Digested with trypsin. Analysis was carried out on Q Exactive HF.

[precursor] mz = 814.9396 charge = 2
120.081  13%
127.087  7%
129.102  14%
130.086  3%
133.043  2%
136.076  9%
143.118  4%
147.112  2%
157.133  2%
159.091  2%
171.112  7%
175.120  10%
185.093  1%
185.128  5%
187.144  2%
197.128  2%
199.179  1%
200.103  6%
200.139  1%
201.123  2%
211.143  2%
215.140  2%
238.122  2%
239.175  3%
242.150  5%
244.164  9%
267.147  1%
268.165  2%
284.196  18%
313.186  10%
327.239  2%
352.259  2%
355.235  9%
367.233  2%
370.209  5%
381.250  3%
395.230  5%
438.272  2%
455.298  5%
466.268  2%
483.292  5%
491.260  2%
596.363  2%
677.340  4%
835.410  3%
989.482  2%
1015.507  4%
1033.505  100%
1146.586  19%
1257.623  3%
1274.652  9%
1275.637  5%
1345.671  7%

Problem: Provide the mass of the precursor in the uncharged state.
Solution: The m/z less the proton mass (1.00728), all multiplied by 2, is 1627.865 Da.

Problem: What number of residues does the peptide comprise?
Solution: 16 amino acid residues.

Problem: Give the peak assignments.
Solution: y1 +R 175.120, y5 491.260, y6 +W 677.340, y8 +SA 835.410, y10 +PT 1033.505, y11 +L 1146.586, y12 +Q 1274.652, y13 +A 1345.671, b2 +GI 171.112, b3 +I 284.196, b4 +A 355.235, b5 +Q 483.292, y10-H2O 1015.507, y12-NH3 1257.623, b5-NH3 466.268, a2 143.118, a4 327.239, a5 455.298, IA-CO internal 157.133, IA internal 185.128, AQ internal 200.103, LP internal 211.143, QL internal 242.150, IAQ internal 313.186, imm. W 159.091

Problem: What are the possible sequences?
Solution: GIIAQLPTSAWGTGTR
Confidence: 99%

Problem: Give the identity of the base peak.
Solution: At m/z 1033.505 the ion is y10, which denotes the last 10 residues (PTSAWGTGTR), charge 1+.

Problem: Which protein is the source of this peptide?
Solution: Uncharacterized protein (DPMN_140398, A0A9D4GAD2), residues 183 to 198.

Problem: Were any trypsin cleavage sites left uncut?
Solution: Zero.